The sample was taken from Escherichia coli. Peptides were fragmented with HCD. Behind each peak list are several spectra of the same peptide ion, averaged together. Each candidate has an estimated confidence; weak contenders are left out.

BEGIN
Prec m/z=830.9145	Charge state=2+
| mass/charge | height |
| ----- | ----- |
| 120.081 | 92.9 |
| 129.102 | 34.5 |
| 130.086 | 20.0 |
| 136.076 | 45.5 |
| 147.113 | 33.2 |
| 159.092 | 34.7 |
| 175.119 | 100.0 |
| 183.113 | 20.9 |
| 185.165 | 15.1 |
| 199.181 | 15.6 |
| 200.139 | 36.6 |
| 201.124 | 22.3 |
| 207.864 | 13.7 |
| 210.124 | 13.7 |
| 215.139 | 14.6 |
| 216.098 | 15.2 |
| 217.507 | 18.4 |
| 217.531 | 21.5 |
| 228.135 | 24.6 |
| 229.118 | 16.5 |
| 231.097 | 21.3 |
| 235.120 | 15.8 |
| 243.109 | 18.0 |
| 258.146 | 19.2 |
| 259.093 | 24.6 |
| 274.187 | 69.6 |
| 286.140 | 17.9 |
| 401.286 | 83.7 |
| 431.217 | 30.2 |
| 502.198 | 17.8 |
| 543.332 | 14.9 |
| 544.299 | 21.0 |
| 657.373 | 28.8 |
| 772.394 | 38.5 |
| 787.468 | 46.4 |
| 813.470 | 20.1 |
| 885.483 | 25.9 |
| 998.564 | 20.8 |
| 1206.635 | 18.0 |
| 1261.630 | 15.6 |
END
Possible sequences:
* EEFGGE[Methyl]LIDGGPWLK (95%)
Explained intensity: 36%
From protein: Isocitrate dehydrogenase [NADP] (icd, P08200)
Location: 251-265
Peak identities: 120.081: immonium F | 129.102: y1-H2O | 130.086: y1-NH3 | 147.113: y1 | 159.092: immonium W | 231.097: a2 | 259.093: b2 | 286.140: int IDG | 502.198: b5-H2O | 543.332: y4 | 657.373: y6 | 772.394: y7 | 885.483: y8 | 998.564: y9